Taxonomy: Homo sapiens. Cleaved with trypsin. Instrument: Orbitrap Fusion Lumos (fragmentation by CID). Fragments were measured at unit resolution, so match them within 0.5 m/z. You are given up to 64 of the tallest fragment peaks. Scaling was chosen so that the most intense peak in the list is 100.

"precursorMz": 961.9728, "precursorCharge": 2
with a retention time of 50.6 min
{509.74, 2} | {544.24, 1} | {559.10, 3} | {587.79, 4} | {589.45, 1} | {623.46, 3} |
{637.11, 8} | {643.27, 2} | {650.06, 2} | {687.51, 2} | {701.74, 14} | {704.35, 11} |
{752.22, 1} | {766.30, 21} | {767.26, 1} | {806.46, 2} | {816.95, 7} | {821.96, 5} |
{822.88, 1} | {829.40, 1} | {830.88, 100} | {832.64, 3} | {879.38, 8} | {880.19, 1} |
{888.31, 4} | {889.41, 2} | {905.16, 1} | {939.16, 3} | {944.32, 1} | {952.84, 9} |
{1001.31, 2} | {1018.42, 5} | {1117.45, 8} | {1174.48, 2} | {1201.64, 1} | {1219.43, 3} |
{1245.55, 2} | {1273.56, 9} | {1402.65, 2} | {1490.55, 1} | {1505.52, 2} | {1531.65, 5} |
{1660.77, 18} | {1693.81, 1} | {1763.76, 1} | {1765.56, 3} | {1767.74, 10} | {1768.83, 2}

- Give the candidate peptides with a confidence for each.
  1. (tmtpro)-QRDQGEVGVEEEPF 99%

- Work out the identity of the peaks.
  830.88	b12²⁺
766.30	b11²⁺
1660.77	b12
701.74	b10²⁺
704.35	b3
1273.56	b9
952.84	precursor-H2O²⁺
879.38	b13²⁺
1117.45	b7
1018.42	b6
1531.65	b11
587.79	b8²⁺
888.31	y8-NH3
1219.43	y11
889.41	b5
1402.65	b10
1174.48	b8

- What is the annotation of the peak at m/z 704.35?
  It is b3 at m/z 704.35: the first 3 residues (QRD), charge 1+.